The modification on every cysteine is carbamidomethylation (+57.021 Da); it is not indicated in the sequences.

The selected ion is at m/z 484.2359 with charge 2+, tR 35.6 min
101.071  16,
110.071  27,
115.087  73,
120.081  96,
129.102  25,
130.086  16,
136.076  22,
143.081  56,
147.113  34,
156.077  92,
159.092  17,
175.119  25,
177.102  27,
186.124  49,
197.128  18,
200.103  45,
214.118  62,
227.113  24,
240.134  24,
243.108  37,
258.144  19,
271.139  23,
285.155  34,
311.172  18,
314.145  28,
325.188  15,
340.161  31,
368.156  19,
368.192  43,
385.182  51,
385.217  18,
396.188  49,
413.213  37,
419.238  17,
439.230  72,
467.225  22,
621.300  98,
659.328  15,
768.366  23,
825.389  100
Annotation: {"825.389": "y7", "621.300": "y5", "120.081": "immonium F", "115.087": "a2", "143.081": "b2", "200.103": "b3", "768.366": "y6", "419.238": "y3"}
Best match: AAGFSDRPF
Confidence: secure
Not ruled out: none in contention
Modified residues: none
Elemental formula: C44H62N12O13
Explained intensity: 34%
Neutral mass: 966.457 Da
Termini: one end was not made by the enzyme
Residues whose order the peaks leave open: S5-D6, R7-F9

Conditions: Species listed for the study: Homo sapiens and Mycobacterium tuberculosis H37Rv. Digested with trypsin. What were the spectra measured on? Q Exactive HF-X.